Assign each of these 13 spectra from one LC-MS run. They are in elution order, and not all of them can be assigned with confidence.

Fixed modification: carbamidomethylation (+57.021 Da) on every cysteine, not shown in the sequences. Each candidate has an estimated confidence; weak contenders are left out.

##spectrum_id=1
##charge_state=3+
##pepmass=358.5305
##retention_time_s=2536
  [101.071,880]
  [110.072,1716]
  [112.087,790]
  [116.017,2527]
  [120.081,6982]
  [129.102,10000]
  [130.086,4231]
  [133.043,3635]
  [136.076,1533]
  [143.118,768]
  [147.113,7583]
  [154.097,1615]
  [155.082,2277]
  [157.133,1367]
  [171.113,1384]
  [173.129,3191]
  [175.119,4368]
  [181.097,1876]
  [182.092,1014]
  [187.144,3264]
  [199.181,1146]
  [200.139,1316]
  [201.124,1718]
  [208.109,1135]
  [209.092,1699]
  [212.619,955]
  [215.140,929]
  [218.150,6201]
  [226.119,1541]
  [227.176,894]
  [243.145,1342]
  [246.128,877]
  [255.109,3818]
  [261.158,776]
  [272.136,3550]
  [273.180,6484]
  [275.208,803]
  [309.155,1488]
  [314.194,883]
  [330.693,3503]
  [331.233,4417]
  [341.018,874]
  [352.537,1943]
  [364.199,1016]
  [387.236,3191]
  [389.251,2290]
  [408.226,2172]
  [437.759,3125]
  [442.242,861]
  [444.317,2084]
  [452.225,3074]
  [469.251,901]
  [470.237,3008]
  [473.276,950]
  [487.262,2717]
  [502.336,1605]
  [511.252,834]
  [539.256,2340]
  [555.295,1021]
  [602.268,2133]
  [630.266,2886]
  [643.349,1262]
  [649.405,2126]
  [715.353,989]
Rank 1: QEGVDTRLR
Confidence: doubtful
Runners-up: DVQSAEIIAK - doubtful
The evidence is split between these peptides.
Fragment ions (top candidate): a1 = 101.07, imm R-NH3 = 112.09, y1 = 175.12, y4(2+) = 273.18, y5(2+) = 330.69, b6 = 630.27, y5-NH3 = 643.35

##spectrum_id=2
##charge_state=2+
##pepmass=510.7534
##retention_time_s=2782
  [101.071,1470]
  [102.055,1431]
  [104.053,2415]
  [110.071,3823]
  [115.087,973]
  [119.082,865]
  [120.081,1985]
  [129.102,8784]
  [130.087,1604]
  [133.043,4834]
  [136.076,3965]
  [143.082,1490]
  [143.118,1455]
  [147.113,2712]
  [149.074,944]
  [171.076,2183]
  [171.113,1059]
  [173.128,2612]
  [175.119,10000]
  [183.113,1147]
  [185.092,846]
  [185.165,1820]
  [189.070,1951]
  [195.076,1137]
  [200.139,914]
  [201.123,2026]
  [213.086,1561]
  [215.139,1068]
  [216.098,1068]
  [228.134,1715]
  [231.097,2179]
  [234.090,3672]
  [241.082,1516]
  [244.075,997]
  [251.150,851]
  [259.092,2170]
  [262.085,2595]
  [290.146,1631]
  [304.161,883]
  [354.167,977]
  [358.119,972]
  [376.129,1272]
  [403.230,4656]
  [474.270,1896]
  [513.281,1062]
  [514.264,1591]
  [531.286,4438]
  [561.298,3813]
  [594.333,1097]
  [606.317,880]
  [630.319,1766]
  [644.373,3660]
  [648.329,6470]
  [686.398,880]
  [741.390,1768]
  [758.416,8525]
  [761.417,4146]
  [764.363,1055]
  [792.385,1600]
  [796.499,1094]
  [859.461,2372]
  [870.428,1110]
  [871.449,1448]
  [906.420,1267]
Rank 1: EELSSAVER isolated at M+1
Confidence: confident
Fragment ions: a1 = 102.06, y1 = 175.12, a2 = 231.10, b2-H2O = 241.08, b2 = 259.09, y2 = 304.16, b3-H2O = 354.17, y3 = 403.23, y4 = 474.27, y5 = 561.30, y6-H2O = 630.32, y6 = 648.33, y7 = 761.42

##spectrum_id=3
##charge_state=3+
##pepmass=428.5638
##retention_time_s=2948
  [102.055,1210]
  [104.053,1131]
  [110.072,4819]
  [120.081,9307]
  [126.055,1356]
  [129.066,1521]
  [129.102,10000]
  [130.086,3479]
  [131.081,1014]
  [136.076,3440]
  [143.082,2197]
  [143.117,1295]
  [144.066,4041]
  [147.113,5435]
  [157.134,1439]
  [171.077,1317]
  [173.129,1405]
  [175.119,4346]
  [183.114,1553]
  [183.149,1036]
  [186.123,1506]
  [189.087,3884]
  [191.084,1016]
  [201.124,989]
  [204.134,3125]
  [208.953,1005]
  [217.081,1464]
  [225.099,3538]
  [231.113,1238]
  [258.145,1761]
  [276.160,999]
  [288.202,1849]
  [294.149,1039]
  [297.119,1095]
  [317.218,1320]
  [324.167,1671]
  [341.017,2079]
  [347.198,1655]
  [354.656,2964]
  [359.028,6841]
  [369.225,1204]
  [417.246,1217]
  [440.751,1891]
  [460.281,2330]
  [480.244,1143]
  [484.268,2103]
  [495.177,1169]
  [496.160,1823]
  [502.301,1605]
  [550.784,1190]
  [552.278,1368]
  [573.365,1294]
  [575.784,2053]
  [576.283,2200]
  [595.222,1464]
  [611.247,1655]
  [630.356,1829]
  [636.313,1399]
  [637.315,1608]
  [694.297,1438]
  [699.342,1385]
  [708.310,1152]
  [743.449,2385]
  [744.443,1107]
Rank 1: DTVSHIQGQIGK isolated at M+1
Confidence: confident
Fragment ions: imm H = 110.07, y1-H2O = 129.10, y1-NH3 = 130.09, y1 = 147.11, y2-H2O = 186.12, a2 = 189.09, y2 = 204.13, b2 = 217.08, y3 = 317.22, internal VSH = 324.17, y8(2+) = 440.75, y9(2+) = 484.27, y5 = 502.30, y6 = 630.36

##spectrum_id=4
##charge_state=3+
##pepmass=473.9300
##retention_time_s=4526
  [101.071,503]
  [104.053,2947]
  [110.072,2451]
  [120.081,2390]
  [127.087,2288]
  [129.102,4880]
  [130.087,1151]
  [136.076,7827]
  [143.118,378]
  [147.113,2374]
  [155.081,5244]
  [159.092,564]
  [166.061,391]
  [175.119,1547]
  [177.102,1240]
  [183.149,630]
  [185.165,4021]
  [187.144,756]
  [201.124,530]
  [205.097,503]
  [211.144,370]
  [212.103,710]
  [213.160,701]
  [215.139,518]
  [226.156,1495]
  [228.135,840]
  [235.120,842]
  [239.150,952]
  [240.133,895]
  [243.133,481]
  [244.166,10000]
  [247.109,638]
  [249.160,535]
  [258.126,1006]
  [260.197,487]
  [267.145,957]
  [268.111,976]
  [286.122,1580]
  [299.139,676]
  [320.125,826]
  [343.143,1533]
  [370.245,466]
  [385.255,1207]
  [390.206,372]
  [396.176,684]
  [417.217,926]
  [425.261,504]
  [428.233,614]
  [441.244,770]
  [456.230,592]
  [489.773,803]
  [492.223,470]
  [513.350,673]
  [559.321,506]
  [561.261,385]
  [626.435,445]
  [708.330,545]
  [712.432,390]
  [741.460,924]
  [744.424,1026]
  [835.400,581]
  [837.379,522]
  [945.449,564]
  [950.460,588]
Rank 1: IVQKLEFAMDPK isolated at M+1
Confidence: confident
Fragment ions: imm Q = 101.07, imm M = 104.05, imm F = 120.08, y1-H2O = 129.10, y1-NH3 = 130.09, y1 = 147.11, a2 = 185.17, b2 = 213.16, b4-H2O(2+) = 226.16, y2 = 244.17, internal QKL = 370.25, y5 = 561.26, y6 = 708.33, y7 = 837.38, y8 = 950.46

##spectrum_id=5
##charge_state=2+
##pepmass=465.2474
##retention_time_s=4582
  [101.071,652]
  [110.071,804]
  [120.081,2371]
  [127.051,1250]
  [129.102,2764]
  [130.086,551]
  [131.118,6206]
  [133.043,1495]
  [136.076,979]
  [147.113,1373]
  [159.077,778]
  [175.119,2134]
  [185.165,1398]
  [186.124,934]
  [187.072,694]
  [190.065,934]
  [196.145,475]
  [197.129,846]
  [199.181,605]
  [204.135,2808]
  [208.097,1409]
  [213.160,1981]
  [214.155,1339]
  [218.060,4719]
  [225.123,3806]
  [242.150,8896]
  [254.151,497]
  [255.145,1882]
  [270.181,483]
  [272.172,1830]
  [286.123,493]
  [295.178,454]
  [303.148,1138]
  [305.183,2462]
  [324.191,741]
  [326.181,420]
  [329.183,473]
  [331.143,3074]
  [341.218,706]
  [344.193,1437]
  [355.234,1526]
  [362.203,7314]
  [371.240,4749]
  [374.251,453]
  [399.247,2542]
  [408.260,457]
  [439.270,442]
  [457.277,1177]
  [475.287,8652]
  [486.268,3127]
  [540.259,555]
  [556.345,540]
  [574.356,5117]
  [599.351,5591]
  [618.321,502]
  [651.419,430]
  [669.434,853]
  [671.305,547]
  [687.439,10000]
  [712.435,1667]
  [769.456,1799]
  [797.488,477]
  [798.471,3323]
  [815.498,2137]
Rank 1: CGILDVPR
Confidence: leaning
Runners-up: CGLLDVPR - doubtful
Leucine and isoleucine cannot be told apart here.
Fragment ions (top candidate): a1 = 133.04, y1 = 175.12, a2 = 190.07, b2 = 218.06, y2-NH3 = 255.15, y2 = 272.17, a3 = 303.15, b3 = 331.14, y3 = 371.24, y4 = 486.27, y5 = 599.35, y6 = 712.44, y7 = 769.46

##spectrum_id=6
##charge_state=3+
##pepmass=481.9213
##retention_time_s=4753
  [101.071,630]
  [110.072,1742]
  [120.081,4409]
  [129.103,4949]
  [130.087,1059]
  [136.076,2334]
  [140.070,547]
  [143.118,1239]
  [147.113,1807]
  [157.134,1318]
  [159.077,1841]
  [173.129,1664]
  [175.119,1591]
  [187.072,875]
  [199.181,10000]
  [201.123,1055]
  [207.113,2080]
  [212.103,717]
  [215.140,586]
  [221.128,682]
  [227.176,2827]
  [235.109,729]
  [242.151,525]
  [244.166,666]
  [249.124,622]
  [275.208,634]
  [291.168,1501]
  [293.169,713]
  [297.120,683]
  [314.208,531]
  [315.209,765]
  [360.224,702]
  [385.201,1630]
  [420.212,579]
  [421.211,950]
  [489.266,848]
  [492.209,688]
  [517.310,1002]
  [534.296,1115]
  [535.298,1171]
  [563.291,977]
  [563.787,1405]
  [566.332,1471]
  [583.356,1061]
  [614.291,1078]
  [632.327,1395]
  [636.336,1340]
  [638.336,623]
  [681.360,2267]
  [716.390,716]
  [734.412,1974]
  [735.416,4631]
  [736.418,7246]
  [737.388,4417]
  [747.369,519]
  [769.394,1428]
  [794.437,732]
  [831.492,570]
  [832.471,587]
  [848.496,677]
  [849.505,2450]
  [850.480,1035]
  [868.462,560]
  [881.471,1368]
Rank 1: DAIQFVHDQTIR isolated at M+1
Confidence: leaning
Fragment ions: imm Q = 101.07, imm H = 110.07, imm F = 120.08, a2 = 159.08, y1 = 175.12, b2 = 187.07, y6(2+) = 385.20, y4 = 517.31, y9-H2O(2+) = 563.29, y9-NH3(2+) = 563.79, y6 = 769.39, y7 = 868.46

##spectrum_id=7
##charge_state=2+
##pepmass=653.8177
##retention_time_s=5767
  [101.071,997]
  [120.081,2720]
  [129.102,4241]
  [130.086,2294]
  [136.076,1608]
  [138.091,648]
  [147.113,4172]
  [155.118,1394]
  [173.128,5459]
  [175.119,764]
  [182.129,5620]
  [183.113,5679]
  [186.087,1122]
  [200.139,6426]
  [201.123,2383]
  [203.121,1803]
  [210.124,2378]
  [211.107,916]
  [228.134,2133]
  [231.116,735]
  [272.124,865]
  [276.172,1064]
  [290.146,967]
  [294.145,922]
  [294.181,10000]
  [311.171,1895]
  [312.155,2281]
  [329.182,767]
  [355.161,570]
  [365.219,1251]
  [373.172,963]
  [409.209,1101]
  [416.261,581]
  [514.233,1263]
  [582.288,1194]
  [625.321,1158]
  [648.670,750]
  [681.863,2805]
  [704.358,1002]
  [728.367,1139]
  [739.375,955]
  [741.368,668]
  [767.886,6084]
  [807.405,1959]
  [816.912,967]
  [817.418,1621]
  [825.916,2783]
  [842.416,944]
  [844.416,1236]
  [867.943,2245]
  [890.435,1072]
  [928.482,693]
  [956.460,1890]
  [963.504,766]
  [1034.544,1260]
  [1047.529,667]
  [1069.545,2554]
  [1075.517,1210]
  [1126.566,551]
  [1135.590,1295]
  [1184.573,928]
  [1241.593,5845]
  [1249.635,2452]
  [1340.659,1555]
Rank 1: MVGQWSVLDDR isolated at M+1
Confidence: leaning
Fragment ions: imm Q = 101.07, y1 = 175.12, a2 = 203.12, b2 = 231.12, y2 = 290.15, y6 = 704.36, y7 = 890.44, y9 = 1075.52

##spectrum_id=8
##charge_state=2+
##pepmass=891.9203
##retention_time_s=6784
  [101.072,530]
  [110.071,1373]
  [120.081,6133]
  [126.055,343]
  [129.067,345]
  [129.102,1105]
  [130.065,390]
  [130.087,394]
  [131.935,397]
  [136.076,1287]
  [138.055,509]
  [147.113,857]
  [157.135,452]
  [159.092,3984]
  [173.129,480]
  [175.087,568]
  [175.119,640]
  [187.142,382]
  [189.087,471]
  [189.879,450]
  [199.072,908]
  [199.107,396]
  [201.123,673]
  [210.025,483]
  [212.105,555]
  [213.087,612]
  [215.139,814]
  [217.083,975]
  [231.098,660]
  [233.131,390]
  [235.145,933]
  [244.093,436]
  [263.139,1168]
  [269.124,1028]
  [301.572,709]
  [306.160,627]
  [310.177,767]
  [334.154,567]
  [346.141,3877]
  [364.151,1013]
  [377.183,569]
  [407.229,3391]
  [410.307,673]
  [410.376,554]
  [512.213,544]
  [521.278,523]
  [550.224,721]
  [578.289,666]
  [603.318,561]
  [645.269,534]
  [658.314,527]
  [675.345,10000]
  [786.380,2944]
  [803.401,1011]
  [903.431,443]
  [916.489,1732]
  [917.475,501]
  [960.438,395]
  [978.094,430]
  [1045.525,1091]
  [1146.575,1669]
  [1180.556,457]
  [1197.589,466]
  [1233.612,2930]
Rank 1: unidentified

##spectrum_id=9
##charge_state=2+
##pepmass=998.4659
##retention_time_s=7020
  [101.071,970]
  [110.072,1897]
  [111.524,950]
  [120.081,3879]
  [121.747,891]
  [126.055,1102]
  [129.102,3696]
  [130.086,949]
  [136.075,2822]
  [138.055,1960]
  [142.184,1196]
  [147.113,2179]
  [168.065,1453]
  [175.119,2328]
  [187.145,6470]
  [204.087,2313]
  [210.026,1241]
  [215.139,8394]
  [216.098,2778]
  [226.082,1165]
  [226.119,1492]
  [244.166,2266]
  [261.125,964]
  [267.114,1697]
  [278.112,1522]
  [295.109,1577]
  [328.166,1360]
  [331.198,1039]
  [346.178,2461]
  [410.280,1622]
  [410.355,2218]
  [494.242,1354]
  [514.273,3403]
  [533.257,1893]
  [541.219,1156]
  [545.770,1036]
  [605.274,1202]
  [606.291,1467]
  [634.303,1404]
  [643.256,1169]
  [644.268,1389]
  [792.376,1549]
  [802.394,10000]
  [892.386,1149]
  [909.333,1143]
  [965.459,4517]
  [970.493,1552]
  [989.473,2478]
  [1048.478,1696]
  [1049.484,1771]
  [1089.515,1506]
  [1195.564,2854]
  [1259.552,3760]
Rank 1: TIMYGGIFM(+15.99)YPATSDSPK isolated at M+1
Confidence: confident
Fragment ions: imm F = 120.08, y1-H2O = 129.10, y1-NH3 = 130.09, imm Y = 136.08, y1 = 147.11, a2 = 187.15, b2 = 215.14, y2 = 244.17, internal YP = 261.13, internal MY-CO = 267.11, internal YGG = 278.11, internal MY = 295.11, b3-H2O = 328.17, y3 = 331.20, b3 = 346.18, y5 = 533.26, b6-H2O = 605.27, y6 = 634.30, y8 = 802.39, y9 = 965.46, y11-CH4SO = 1195.56, y11 = 1259.55

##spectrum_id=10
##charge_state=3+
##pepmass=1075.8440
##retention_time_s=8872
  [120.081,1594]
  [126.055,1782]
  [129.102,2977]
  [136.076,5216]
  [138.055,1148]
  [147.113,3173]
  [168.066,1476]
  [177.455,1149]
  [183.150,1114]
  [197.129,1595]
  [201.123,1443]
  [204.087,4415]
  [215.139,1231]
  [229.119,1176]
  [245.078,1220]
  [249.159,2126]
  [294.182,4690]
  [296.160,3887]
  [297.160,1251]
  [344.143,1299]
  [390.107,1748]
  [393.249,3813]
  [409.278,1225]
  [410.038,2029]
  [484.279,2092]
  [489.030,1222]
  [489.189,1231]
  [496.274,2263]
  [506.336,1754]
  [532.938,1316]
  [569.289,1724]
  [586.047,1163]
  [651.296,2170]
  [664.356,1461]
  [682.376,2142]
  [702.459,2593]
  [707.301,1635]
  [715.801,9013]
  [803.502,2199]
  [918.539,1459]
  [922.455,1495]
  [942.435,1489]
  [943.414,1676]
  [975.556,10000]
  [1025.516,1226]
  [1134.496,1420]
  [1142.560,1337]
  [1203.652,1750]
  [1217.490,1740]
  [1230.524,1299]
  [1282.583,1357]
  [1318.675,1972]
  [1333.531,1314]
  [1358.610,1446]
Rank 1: VTPPTPEEAGYCDN(+0.98)VYIDEVGDTPVIVFK
Confidence: leaning
Runners-up: VTPPTPEEAGYCDNVYIDEVGDTPVIVFK isolated at M+1 - doubtful
Either deamidation, or the instrument picked a heavier isotope.
Fragment ions (top candidate): imm F = 120.08, y1-H2O = 129.10, imm Y = 136.08, y1 = 147.11, y3(2+) = 197.13, b2 = 201.12, y2 = 294.18, internal TPP = 296.16, y3 = 393.25, b5 = 496.27, y4 = 506.34, internal PPTPEE = 651.30, y6 = 702.46, y7 = 803.50, y8 = 918.54, b9 = 922.46, y9 = 975.56, y11 = 1203.65, y12 = 1318.68

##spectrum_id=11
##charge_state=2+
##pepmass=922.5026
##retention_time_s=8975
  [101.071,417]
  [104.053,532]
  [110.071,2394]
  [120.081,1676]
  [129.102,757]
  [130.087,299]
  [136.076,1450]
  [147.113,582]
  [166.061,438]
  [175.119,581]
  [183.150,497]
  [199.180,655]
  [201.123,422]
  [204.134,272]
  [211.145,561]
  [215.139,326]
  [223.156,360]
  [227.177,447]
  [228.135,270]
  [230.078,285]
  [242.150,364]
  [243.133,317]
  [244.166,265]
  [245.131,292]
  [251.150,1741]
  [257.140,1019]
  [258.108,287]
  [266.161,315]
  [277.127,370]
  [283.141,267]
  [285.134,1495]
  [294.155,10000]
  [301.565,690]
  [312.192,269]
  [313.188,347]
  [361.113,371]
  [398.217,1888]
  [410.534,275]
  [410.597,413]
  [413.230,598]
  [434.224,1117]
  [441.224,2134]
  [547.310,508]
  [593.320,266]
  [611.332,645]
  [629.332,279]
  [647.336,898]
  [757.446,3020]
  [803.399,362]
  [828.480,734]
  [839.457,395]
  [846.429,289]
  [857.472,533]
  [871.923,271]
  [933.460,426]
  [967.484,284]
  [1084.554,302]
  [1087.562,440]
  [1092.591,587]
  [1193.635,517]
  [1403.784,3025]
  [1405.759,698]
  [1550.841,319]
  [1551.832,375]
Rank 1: (+43.01)-IHFPLTTYAPLISAEK
Confidence: fairly confident
Fragment ions: imm H = 110.07, imm F = 120.08, a1 = 129.10, y1-NH3 = 130.09, imm Y = 136.08, y1 = 147.11, internal PL-CO = 183.15, internal LI-CO = 199.18, internal IS = 201.12, internal PL = 211.15, internal LT = 215.14, internal LI = 227.18, internal HF-CO = 257.14, a2 = 266.16, internal HF = 285.13, b2 = 294.16, internal PLT = 312.19, a3 = 413.23, y4 = 434.22, b3 = 441.22, y5 = 547.31, internal PLTTYA = 647.34, y7 = 757.45, y8 = 828.48, b9 = 1087.56, y10 = 1092.59, y11 = 1193.64, y13 = 1403.78, y14 = 1550.84, y14 13C = 1551.83

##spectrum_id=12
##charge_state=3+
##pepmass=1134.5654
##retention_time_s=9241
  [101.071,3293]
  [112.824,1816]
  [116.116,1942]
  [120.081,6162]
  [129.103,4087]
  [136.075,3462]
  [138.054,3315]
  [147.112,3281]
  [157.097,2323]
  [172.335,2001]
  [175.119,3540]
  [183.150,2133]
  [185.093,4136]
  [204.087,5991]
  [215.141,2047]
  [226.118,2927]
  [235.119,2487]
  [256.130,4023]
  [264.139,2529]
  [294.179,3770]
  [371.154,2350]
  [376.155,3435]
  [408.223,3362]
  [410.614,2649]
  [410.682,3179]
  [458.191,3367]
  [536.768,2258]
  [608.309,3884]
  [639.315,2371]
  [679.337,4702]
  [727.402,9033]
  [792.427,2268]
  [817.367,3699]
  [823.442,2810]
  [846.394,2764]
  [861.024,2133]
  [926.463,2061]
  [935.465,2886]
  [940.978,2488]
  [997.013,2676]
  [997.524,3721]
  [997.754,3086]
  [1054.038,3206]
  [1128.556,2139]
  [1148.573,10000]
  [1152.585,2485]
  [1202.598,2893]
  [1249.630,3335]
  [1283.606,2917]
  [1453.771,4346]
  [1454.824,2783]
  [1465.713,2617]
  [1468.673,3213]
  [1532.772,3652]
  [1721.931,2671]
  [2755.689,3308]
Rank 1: SPASDTYIVFGEAKIEDLSQTPQMLAAENFK isolated at M+1
Confidence: leaning
Runners-up: SPASDTYIVFGEAKIEDLSQ(+0.98)TPQMLAAENFK - doubtful
Either deamidation, or the instrument picked a heavier isotope.
Fragment ions (top candidate): imm Q = 101.07, imm F = 120.08, y1-H2O = 129.10, imm Y = 136.08, y1 = 147.11, a2 = 157.10, b2 = 185.09, b3 = 256.13, y2 = 294.18, internal PASD = 371.15, y3 = 408.22, b5 = 458.19, y5 = 608.31, y6 = 679.34, y7 = 792.43, b8-H2O = 817.37, prec-NH3(3+) = 1128.56, y10 = 1148.57, y11 = 1249.63

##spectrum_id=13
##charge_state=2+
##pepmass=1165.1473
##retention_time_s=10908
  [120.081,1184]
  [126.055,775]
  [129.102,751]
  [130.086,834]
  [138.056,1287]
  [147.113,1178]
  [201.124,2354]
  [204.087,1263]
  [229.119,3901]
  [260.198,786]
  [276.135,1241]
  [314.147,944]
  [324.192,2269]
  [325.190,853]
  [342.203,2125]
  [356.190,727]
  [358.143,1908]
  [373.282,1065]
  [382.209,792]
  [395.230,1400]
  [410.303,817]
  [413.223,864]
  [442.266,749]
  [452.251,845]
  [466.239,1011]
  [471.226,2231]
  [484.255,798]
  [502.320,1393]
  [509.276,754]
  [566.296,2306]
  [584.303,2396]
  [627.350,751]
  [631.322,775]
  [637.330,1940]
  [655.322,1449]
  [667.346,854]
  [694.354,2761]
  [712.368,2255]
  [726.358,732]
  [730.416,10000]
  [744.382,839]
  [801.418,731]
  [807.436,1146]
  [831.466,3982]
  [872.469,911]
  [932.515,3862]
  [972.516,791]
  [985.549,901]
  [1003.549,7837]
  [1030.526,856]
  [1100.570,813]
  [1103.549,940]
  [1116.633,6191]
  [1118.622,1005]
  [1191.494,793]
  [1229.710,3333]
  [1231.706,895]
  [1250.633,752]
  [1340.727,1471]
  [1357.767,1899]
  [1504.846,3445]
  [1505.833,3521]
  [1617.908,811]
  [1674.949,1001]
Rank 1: not identified

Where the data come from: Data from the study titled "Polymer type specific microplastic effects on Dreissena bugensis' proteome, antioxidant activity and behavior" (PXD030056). Sample: Dreissena rostriformis bugensis. Quagga mussels (Dreissena bugensis) were exposed for nine days to microplastic particles of polyamide, polyethylene terephthalate, polystyrene or polylactic acid, or to ground mussel shell as a natural particle control. Behaviour, antioxidant enzyme activity and the digestive gland proteome were compared between exposure groups. The sample: material: digestive gland. Enzymatic digestion was performed using trypsin. Tandem mass spectra were obtained on Q Exactive HF-X.